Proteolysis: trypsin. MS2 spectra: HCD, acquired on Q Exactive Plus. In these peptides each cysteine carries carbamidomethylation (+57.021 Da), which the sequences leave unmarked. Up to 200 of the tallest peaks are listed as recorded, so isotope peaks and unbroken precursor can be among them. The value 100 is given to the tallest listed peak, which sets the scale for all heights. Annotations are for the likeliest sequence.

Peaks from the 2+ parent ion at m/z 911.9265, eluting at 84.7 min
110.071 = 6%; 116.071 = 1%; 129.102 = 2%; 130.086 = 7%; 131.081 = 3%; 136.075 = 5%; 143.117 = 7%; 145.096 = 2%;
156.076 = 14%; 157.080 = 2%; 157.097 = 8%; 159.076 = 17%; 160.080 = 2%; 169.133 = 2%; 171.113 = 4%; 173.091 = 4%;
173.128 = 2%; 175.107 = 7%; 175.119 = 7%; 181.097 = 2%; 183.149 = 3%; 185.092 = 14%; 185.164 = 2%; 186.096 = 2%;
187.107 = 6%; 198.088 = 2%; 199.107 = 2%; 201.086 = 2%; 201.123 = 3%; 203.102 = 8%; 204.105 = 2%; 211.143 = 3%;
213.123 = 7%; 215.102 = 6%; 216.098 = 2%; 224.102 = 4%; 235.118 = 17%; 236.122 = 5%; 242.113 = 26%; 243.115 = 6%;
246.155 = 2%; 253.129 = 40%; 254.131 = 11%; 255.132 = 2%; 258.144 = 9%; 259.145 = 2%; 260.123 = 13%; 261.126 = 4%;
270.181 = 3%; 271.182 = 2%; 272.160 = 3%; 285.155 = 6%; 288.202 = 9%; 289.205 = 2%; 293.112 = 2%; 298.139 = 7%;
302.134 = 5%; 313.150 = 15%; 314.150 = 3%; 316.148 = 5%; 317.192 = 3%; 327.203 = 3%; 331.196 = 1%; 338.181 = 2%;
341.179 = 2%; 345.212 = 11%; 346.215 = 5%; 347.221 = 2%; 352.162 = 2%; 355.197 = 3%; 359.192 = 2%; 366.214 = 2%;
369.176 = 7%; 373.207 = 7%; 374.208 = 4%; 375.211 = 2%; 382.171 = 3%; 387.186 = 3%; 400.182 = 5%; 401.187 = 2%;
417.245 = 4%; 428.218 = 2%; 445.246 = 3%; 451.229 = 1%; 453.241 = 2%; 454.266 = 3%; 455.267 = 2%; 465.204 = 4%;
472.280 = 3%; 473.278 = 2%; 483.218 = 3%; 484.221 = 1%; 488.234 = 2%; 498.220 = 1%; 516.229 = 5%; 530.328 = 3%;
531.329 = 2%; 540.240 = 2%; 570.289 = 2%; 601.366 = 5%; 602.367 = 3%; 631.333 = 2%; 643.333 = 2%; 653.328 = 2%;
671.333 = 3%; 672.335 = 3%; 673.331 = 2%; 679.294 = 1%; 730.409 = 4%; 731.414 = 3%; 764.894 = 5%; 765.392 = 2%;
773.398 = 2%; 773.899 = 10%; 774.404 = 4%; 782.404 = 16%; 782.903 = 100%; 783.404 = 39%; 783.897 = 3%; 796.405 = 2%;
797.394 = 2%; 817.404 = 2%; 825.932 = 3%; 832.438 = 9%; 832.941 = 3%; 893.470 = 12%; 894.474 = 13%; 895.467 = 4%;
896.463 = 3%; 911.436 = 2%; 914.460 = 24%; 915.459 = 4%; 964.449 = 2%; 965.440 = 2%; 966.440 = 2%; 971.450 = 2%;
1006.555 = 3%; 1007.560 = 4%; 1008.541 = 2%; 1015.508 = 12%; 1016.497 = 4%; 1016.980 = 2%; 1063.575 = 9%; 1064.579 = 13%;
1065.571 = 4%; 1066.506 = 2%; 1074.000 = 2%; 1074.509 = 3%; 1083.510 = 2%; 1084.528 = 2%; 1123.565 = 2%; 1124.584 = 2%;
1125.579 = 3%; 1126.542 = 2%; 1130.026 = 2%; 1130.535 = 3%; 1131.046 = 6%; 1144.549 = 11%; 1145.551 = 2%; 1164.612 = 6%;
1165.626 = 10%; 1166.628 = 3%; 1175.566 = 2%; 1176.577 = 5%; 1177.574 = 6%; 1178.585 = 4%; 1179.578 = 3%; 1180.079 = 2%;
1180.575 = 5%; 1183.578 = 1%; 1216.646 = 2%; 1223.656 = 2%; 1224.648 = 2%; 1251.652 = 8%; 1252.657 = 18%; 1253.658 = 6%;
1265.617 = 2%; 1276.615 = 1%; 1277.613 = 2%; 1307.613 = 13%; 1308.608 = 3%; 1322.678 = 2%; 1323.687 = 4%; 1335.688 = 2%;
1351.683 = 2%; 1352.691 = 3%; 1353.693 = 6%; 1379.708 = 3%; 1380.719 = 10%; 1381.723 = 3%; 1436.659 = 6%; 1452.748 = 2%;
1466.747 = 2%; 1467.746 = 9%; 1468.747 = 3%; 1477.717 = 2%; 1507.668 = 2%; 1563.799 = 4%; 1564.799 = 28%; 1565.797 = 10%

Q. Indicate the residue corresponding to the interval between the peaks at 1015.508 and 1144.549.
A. Observed difference: 129.041. Matching residue: glutamate (E). Residue mass: 129.043.

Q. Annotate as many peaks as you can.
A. y1 = 175.12, y2 = 246.16, y3 = 317.19, y4 = 445.25, y5 = 631.33, y6 = 817.40, y7 = 914.46, y8 = 1015.51, y9 = 1144.55, y10 = 1307.61, y11 = 1436.66, b2 = 215.10, b3 = 316.15, b4 = 387.19, b5 = 516.23, b6 = 679.29, y9-H2O = 1126.54, b3-H2O = 298.14, b4-H2O = 369.18, b5-H2O = 498.22, a2 = 187.11, a4 = 359.19, a5 = 488.23, imm(Y) = 136.08, y7 M+1 = 915.46, y9 M+1 = 1145.55, y10 M+1 = 1308.61

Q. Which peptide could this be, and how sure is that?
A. DVTAEYETPWWQAAR
Confidence: firm
Likely interfering peptide: SAVPSGASTGIYEALELR/2 at m/z 910.97, with b2 = 159.08, b3 = 258.14, y2 = 288.20, b4 = 355.20, y3 = 417.25, y4 = 530.33, b7 = 570.29, y5 = 601.37, y6 = 730.41, y7 = 893.47, y8 = 1006.56, y9 = 1063.58, y11 = 1251.65, y13 = 1379.71, y14 = 1466.75, y15 = 1563.80